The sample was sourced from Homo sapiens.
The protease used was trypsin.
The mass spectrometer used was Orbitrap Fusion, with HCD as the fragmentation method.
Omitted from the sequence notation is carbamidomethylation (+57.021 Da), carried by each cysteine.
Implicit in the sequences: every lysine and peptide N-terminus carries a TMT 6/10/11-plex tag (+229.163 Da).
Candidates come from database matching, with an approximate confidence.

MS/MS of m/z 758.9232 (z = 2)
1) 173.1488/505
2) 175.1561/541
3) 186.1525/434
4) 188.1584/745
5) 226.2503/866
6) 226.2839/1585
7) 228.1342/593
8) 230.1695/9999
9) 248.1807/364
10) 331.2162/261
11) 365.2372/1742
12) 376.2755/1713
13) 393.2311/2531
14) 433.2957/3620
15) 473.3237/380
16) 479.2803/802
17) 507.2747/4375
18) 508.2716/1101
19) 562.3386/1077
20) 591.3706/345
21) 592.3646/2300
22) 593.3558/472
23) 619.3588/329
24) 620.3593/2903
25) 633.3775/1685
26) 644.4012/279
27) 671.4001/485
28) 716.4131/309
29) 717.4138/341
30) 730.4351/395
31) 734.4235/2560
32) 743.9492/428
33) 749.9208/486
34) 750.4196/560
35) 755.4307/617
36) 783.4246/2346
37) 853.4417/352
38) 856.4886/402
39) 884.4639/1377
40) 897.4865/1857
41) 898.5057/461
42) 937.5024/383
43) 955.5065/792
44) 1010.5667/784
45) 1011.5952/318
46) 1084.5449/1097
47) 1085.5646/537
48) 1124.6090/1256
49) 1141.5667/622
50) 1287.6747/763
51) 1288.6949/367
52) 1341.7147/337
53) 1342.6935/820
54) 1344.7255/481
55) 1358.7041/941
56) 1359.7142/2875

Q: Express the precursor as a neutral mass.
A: Multiplying (m/z − 1.00728) by 2 gives a neutral mass of 1515.832 Da.

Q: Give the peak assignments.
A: 376.2755 y1 +K, 433.2957 y2 +G, 562.3386 y3 +E, 633.3775 y4 +A, 734.4235 y5 +T, 897.4865 y6 +Y, 1010.5667 y7 +L, 1124.6090 y8 +N, 393.2311 b1 +Y, 507.2747 b2 +N, 620.3593 b3 +L, 783.4246 b4 +Y, 884.4639 b5 +T, 955.5065 b6 +A, 1084.5449 b7 +E, 1141.5667 b8 +G, 716.4131 y5-18, 937.5024 b6-18, 365.2372 a1, 479.2803 a2, 592.3646 a3, 755.4307 a4, 749.9208 p-18^2, 750.4196 p-17^2, 228.1342 internal NL, 230.1695 tag ion

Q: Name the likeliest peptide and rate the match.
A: YNLYTAEGK
Chance of being right: 99%

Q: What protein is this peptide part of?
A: Activating signal cointegrator 1 complex subunit 1 (ASCC1, Q8N9N2), residues 323 to 331.